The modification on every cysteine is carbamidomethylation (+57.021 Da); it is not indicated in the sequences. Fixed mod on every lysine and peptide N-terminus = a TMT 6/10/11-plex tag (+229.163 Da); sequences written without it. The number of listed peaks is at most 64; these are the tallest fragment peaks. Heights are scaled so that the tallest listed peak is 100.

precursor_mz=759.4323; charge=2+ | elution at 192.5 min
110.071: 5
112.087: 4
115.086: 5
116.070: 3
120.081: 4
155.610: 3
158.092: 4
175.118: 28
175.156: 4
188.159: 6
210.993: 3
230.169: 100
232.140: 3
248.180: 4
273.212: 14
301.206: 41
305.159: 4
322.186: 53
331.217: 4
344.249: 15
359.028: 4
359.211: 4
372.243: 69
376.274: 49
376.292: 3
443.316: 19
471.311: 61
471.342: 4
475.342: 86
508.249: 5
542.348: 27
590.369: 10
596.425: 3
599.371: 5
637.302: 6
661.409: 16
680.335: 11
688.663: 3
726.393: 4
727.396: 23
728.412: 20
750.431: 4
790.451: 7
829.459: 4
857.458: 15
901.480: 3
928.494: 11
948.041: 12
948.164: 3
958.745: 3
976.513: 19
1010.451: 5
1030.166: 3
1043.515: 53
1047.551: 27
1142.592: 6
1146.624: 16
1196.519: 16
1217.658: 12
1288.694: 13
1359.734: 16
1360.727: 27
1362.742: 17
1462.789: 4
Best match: AAVAGEEADVK (firm, 99%)
Mass error: -0.1 ppm
Explained intensity: 69%
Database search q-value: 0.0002
Protein's organism: Chlamydomonas reinhardtii
Measured neutral mass: 1516.850 Da
Residues whose order the peaks leave open: none
Peak assignments: y1 at 376.27; y2 at 475.34; y3 at 590.37; y4 at 661.41; y5 at 790.45; y7 at 976.51; y8 at 1047.55; y9 at 1146.62; y10 at 1217.66; b1 at 301.21; b2 at 372.24; b3 at 471.31; b4 at 542.35; b5 at 599.37; b6 at 728.41; b7 at 857.46; b8 at 928.49; b9 at 1043.52; b10 at 1142.59; y6-H2O at 901.48; a1 at 273.21; a2 at 344.25; a3 at 443.32; a7 at 829.46; precursor-H2O++ at 750.43; intact tag at 230.17

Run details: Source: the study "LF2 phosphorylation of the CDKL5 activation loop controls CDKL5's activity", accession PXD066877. Sample origin: Chlamydomonas reinhardtii. Experimental condition: method: TMT 6-plex, Q Exactive Plus. Protease used: trypsin. Ions fragmented via HCD.